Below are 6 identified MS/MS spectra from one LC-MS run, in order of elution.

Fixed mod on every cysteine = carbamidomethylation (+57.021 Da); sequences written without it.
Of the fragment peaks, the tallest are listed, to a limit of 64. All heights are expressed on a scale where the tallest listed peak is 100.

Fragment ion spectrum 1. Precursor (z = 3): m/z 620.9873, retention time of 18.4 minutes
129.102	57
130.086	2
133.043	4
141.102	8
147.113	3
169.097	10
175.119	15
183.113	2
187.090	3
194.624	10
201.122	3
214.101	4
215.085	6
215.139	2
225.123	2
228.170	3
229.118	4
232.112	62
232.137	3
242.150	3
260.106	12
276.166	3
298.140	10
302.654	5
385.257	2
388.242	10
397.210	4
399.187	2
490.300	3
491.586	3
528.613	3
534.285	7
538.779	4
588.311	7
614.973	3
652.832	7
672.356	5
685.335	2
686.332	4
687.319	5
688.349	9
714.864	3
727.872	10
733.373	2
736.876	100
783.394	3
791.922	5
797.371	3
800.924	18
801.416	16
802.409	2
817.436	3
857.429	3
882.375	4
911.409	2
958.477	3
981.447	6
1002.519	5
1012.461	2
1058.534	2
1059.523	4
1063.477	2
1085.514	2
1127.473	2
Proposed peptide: CVKPAEVTTGIGSGDGRR with an M+1 precursor (confidence 0.99)
Interpreted peaks:
129.102	57	unassigned
130.086	2	unassigned
133.043	4	a1
141.102	8	int(PA-CO)
147.113	3	unassigned
169.097	10	int(PA)
175.119	15	y1
183.113	2	int(VT-H2O)
187.090	3	unassigned
194.624	10	y3^2
201.122	3	int(VT)
214.101	4	unassigned
215.085	6	unassigned
215.139	2	unassigned
225.123	2	unassigned
228.170	3	int(VK)
229.118	4	int(EV)
232.112	62	a2
232.137	3	unassigned
242.150	3	unassigned
260.106	12	b2
276.166	3	unassigned
298.140	10	int(PAE)
302.654	5	unassigned
385.257	2	unassigned
388.242	10	y3
397.210	4	int(PAEV)
399.187	2	unassigned
490.300	3	unassigned
491.586	3	y15^3
528.613	3	unassigned
534.285	7	y16^3
538.779	4	y11^2
588.311	7	y12^2
614.973	3	prec-NH3^3
652.832	7	y13^2
672.356	5	unassigned
685.335	2	b6
686.332	4	y7-H2O
687.319	5	y7-NH3
688.349	9	y14^2
714.864	3	unassigned
727.872	10	y15-H2O^2
733.373	2	unassigned
736.876	100	y15^2
783.394	3	unassigned
791.922	5	y16-H2O^2
797.371	3	unassigned
800.924	18	y16^2
801.416	16	unassigned
802.409	2	unassigned
817.436	3	y8
857.429	3	y9-NH3
882.375	4	unassigned
911.409	2	unassigned
958.477	3	y10-NH3
981.447	6	unassigned
1002.519	5	unassigned
1012.461	2	unassigned
1058.534	2	y11-H2O
1059.523	4	y11-NH3
1063.477	2	unassigned
1085.514	2	unassigned
1127.473	2	unassigned

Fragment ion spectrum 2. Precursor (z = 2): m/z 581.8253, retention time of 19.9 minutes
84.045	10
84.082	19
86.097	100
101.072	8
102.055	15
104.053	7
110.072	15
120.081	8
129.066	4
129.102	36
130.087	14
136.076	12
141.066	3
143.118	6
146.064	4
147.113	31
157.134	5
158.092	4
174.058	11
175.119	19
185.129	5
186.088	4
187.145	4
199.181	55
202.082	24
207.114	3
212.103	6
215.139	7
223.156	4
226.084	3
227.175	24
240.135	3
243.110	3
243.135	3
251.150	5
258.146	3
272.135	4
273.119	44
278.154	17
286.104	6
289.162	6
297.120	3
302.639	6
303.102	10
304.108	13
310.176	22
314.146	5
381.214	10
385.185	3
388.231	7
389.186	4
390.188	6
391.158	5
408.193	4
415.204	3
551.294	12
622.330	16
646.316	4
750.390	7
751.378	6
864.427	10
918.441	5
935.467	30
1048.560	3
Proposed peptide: IIANQAYVNR with an M+1 precursor (confidence 0.99)
Interpreted peaks:
84.045	10	imm(Q-NH3)
84.082	19	unassigned
86.097	100	imm(L/I)
101.072	8	imm(Q)
102.055	15	unassigned
104.053	7	unassigned
110.072	15	unassigned
120.081	8	unassigned
129.066	4	unassigned
129.102	36	unassigned
130.087	14	unassigned
136.076	12	imm(Y)
141.066	3	unassigned
143.118	6	unassigned
146.064	4	unassigned
147.113	31	unassigned
157.134	5	int(IA-CO)
158.092	4	y1-NH3
174.058	11	unassigned
175.119	19	y1
185.129	5	int(IA)
186.088	4	int(AN)
187.145	4	unassigned
199.181	55	a2
202.082	24	unassigned
207.114	3	unassigned
212.103	6	unassigned
215.139	7	unassigned
223.156	4	unassigned
226.084	3	unassigned
227.175	24	b2
240.135	3	unassigned
243.110	3	int(NQ)
243.135	3	unassigned
251.150	5	unassigned
258.146	3	unassigned
272.135	4	y2-NH3
273.119	44	unassigned
278.154	17	unassigned
286.104	6	unassigned
289.162	6	y2
297.120	3	unassigned
302.639	6	unassigned
303.102	10	unassigned
304.108	13	unassigned
310.176	22	unassigned
314.146	5	int(ANQ)
381.214	10	unassigned
385.185	3	int(ANQA)
388.231	7	y3
389.186	4	unassigned
390.188	6	unassigned
391.158	5	unassigned
408.193	4	unassigned
415.204	3	unassigned
551.294	12	y4
622.330	16	y5
646.316	4	unassigned
750.390	7	y6
751.378	6	unassigned
864.427	10	y7
918.441	5	y8-NH3
935.467	30	y8
1048.560	3	y9

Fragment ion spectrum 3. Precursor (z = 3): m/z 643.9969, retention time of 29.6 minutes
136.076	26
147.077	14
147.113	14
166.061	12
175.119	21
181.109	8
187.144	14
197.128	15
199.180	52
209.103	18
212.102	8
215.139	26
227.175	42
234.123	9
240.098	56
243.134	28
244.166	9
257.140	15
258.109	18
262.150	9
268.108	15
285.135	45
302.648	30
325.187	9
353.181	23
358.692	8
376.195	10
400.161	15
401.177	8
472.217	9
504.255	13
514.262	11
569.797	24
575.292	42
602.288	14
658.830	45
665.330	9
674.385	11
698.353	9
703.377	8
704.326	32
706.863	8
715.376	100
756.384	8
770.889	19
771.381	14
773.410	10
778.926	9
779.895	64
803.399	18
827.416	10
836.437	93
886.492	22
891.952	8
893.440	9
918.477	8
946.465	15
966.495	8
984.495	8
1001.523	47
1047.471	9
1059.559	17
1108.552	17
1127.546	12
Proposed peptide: EQLELLREDVEAQNSR with an M+1 precursor (confidence 0.99)
Interpreted peaks:
136.076	26	unassigned
147.077	14	unassigned
147.113	14	unassigned
166.061	12	unassigned
175.119	21	y1
181.109	8	unassigned
187.144	14	unassigned
197.128	15	unassigned
199.180	52	int(LL-CO)
209.103	18	unassigned
212.102	8	unassigned
215.139	26	int(LE-CO)
227.175	42	int(LL)
234.123	9	unassigned
240.098	56	b2-H2O
243.134	28	int(LE)
244.166	9	unassigned
257.140	15	unassigned
258.109	18	b2
262.150	9	y2
268.108	15	unassigned
285.135	45	unassigned
302.648	30	unassigned
325.187	9	unassigned
353.181	23	b3-H2O
358.692	8	unassigned
376.195	10	y3
400.161	15	unassigned
401.177	8	int(RED)
472.217	9	unassigned
504.255	13	y4
514.262	11	int(LRED)
569.797	24	unassigned
575.292	42	y5
602.288	14	y10^2
658.830	45	y11^2
665.330	9	unassigned
674.385	11	unassigned
698.353	9	unassigned
703.377	8	unassigned
704.326	32	y6
706.863	8	y12-NH3^2
715.376	100	y12^2
756.384	8	unassigned
770.889	19	y13-H2O^2
771.381	14	y13-NH3^2
773.410	10	unassigned
778.926	9	unassigned
779.895	64	y13^2
803.399	18	y7
827.416	10	unassigned
836.437	93	y14^2
886.492	22	unassigned
891.952	8	y15-NH3^2
893.440	9	unassigned
918.477	8	unassigned
946.465	15	unassigned
966.495	8	unassigned
984.495	8	unassigned
1001.523	47	unassigned
1047.471	9	y9
1059.559	17	unassigned
1108.552	17	b9-H2O
1127.546	12	unassigned

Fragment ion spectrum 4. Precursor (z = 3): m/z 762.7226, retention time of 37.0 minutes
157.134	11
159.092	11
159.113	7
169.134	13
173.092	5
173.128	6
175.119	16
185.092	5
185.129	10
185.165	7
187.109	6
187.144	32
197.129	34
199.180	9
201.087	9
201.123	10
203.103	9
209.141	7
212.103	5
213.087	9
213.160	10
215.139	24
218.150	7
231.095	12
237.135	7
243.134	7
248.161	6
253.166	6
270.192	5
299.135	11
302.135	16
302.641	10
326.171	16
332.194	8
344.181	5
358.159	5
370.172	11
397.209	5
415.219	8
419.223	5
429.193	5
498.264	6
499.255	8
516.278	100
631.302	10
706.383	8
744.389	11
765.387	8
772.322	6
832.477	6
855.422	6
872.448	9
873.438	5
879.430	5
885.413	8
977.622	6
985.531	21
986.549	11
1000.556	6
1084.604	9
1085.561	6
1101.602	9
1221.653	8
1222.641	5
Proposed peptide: LTEALEDYQHVLQLDPSNAK with an M+2 precursor (confidence 0.99)
Interpreted peaks:
157.134	11	int(AL-CO)
159.092	11	unassigned
159.113	7	unassigned
169.134	13	unassigned
173.092	5	int(EA-CO)
173.128	6	unassigned
175.119	16	unassigned
185.092	5	int(PS)
185.129	10	int(AL)
185.165	7	int(VL-CO)
187.109	6	unassigned
187.144	32	a2
197.129	34	b2-H2O
199.180	9	unassigned
201.087	9	int(EA)
201.123	10	y2-NH3
203.103	9	int(TE-CO)
209.141	7	int(HV-CO)
212.103	5	unassigned
213.087	9	int(DP)
213.160	10	int(VL)
215.139	24	b2
218.150	7	y2
231.095	12	int(TE)
237.135	7	int(HV)
243.134	7	int(LE)
248.161	6	unassigned
253.166	6	unassigned
270.192	5	unassigned
299.135	11	int(PSN)
302.135	16	int(TEA)
302.641	10	unassigned
326.171	16	b3-H2O
332.194	8	y3
344.181	5	b3
358.159	5	int(LED)
370.172	11	int(PSNA)
397.209	5	b4-H2O
415.219	8	b4
419.223	5	y4
429.193	5	unassigned
498.264	6	y5-H2O
499.255	8	y5-NH3
516.278	100	y5
631.302	10	y6
706.383	8	unassigned
744.389	11	y7
765.387	8	unassigned
772.322	6	unassigned
832.477	6	unassigned
855.422	6	y8-NH3
872.448	9	y8
873.438	5	unassigned
879.430	5	unassigned
885.413	8	unassigned
977.622	6	unassigned
985.531	21	y9
986.549	11	unassigned
1000.556	6	unassigned
1084.604	9	y10
1085.561	6	unassigned
1101.602	9	unassigned
1221.653	8	y11
1222.641	5	unassigned

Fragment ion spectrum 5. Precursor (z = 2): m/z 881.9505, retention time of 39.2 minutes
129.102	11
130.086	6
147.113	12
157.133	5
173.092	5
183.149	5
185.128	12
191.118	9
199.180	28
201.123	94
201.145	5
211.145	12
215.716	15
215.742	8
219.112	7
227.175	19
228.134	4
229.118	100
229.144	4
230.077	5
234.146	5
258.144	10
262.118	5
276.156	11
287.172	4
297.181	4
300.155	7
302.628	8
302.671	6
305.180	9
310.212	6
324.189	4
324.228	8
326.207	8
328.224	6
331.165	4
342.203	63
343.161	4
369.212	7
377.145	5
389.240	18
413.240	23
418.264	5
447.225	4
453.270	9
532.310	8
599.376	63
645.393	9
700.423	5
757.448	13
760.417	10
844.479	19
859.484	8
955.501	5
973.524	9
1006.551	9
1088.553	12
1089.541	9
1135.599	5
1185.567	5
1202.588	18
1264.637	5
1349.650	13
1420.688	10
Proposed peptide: DILAFNDESGTPLLEK with an M+1 precursor (confidence 0.99)
Interpreted peaks:
129.102	11	y1-H2O
130.086	6	y1-NH3
147.113	12	y1
157.133	5	int(LA-CO)
173.092	5	unassigned
183.149	5	int(PL-CO)
185.128	12	int(LA)
191.118	9	int(AF-CO)
199.180	28	int(IL-CO)
201.123	94	a2
201.145	5	unassigned
211.145	12	int(PL)
215.716	15	unassigned
215.742	8	unassigned
219.112	7	int(AF)
227.175	19	int(IL)
228.134	4	unassigned
229.118	100	b2
229.144	4	unassigned
230.077	5	int(ND)
234.146	5	unassigned
258.144	10	y2-H2O
262.118	5	int(FN)
276.156	11	y2
287.172	4	unassigned
297.181	4	unassigned
300.155	7	unassigned
302.628	8	unassigned
302.671	6	unassigned
305.180	9	unassigned
310.212	6	unassigned
324.189	4	b3-H2O
324.228	8	int(PLL)
326.207	8	unassigned
328.224	6	unassigned
331.165	4	unassigned
342.203	63	b3
343.161	4	int(SGTP)
369.212	7	int(GTPL)
377.145	5	int(FND)
389.240	18	y3
413.240	23	b4
418.264	5	unassigned
447.225	4	unassigned
453.270	9	int(PLLE)
532.310	8	unassigned
599.376	63	y5
645.393	9	unassigned
700.423	5	y6
757.448	13	y7
760.417	10	unassigned
844.479	19	y8
859.484	8	unassigned
955.501	5	y9-H2O
973.524	9	y9
1006.551	9	unassigned
1088.553	12	y10
1089.541	9	unassigned
1135.599	5	unassigned
1185.567	5	y11-NH3
1202.588	18	y11
1264.637	5	unassigned
1349.650	13	y12
1420.688	10	y13

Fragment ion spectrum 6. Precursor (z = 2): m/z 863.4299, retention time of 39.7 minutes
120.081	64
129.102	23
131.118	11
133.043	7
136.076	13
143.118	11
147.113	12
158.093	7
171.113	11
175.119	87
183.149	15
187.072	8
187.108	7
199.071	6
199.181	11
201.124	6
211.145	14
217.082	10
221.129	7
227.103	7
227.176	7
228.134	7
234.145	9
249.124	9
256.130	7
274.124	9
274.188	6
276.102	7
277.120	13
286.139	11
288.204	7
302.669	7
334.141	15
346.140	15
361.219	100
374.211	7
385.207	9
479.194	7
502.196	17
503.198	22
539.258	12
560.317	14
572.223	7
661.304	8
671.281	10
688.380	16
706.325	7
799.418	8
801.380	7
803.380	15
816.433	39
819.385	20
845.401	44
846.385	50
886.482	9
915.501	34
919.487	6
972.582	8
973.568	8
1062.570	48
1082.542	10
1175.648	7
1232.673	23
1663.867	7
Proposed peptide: DTFEGLFVQQSNALR with an M+1 precursor (confidence 0.90)
Interpreted peaks:
120.081	64	imm(F)
129.102	23	unassigned
131.118	11	unassigned
133.043	7	unassigned
136.076	13	unassigned
143.118	11	unassigned
147.113	12	unassigned
158.093	7	y1-NH3
171.113	11	unassigned
175.119	87	y1
183.149	15	unassigned
187.072	8	unassigned
187.108	7	unassigned
199.071	6	b2-H2O
199.181	11	unassigned
201.124	6	unassigned
211.145	14	unassigned
217.082	10	b2
221.129	7	unassigned
227.103	7	unassigned
227.176	7	unassigned
228.134	7	unassigned
234.145	9	unassigned
249.124	9	unassigned
256.130	7	unassigned
274.124	9	unassigned
274.188	6	unassigned
276.102	7	unassigned
277.120	13	unassigned
286.139	11	unassigned
288.204	7	y2
302.669	7	unassigned
334.141	15	int(FEG)
346.140	15	b3-H2O
361.219	100	unassigned
374.211	7	unassigned
385.207	9	unassigned
479.194	7	unassigned
502.196	17	unassigned
503.198	22	unassigned
539.258	12	unassigned
560.317	14	y5
572.223	7	unassigned
661.304	8	unassigned
671.281	10	unassigned
688.380	16	y6
706.325	7	unassigned
799.418	8	unassigned
801.380	7	unassigned
803.380	15	unassigned
816.433	39	y7
819.385	20	unassigned
845.401	44	unassigned
846.385	50	unassigned
886.482	9	unassigned
915.501	34	y8
919.487	6	unassigned
972.582	8	unassigned
973.568	8	unassigned
1062.570	48	y9
1082.542	10	unassigned
1175.648	7	y10
1232.673	23	y11
1663.867	7	unassigned

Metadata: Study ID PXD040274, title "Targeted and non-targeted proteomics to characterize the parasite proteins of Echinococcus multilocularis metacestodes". This one is from Echinococcus multilocularis. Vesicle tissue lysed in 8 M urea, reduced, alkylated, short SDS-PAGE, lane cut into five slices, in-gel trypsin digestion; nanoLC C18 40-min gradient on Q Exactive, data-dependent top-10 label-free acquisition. Experimental condition: material: metacestode vesicle tissue; method: nanoLC C18, Q Exactive, data-dependent label-free. Proteolysis: trypsin. Ion dissociation was performed by HCD.